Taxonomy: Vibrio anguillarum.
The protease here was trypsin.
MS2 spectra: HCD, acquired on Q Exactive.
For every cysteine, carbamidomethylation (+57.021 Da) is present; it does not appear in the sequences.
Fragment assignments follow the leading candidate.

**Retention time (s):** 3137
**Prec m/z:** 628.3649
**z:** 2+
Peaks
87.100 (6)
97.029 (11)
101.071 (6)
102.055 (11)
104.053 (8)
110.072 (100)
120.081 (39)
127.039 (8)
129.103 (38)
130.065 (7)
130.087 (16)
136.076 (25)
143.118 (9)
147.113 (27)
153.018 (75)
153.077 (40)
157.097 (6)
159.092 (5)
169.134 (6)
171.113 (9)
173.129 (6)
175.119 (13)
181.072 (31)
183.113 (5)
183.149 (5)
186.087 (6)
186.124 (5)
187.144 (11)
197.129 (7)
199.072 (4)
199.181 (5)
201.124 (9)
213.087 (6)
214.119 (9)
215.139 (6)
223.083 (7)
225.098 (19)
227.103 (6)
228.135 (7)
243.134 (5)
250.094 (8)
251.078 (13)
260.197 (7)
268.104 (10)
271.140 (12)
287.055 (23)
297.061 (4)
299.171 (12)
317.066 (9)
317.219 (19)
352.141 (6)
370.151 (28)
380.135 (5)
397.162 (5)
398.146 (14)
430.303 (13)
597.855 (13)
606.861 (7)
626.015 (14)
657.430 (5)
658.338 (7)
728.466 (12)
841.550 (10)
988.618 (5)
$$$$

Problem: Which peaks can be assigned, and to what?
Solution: y1 147.113; y2 260.197; y3 317.219; y4 430.303; y6 657.430; y7 728.466; y8 841.550; y9 988.618; b1 181.072; b2 268.104; y1-H2O 129.103; y1-NH3 130.087; b2-H2O 250.094; b3-H2O 397.162; a1 153.077; internal IAN 299.171; immonium H 110.072; immonium F 120.081

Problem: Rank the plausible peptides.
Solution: (+43.01)-HSFIANLLGLK
Confidence: 90%

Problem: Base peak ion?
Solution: The signal at m/z 110.072 is annotated immonium H: the immonium ion of histidine.

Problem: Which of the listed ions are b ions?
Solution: b1 and b2.

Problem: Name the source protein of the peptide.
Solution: Sulfate adenylyltransferase subunit 1 (cysN, A0ABR9Z8F1), residues 150 to 160.

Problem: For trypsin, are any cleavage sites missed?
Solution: Zero missed sites.